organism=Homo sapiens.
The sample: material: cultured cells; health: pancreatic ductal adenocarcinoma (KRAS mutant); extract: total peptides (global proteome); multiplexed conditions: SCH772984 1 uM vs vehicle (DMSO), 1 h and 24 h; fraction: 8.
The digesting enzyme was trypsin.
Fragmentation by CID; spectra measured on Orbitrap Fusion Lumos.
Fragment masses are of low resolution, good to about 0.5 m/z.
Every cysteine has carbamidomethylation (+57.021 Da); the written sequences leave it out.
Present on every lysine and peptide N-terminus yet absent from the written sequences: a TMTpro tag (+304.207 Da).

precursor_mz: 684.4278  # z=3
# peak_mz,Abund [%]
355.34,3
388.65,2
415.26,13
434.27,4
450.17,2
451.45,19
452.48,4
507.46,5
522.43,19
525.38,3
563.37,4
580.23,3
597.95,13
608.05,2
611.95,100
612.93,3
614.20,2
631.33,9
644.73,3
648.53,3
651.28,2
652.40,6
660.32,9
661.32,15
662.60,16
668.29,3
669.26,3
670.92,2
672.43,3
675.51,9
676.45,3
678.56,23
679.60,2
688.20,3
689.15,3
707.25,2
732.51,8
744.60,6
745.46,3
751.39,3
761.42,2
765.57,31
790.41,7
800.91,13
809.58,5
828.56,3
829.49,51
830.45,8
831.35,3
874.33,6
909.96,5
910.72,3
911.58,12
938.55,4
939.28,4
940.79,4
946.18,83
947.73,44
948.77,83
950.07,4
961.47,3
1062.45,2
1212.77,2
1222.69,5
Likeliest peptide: EEINKPPIAK, 99%
Modified residues: only the fixed ones; Molecular formula: C75[13C]21H162N16[15N]6O25; Calculated monoisotopic mass: 2050.2608 Da; Precursor mass error: +0.4 ppm; Intensity explained: 43%; Cleavages seen: 7 of 9; Species: Homo sapiens; Residues the ladder does not order: I3-N4, P7-I8
Explained peaks: 611.95 b5²⁺; 829.49 y5; 765.57 b8²⁺; 678.56 prec-H2O³⁺; 451.45 y1; 522.43 y2; 415.26 y5²⁺; 631.33 y6²⁺; 660.32 b6²⁺; 732.51 y4; 830.45 y5 M+1; 790.41 b4; 1222.69 b5; 809.58 y9²⁺; 563.37 b2; 452.48 y1 M+1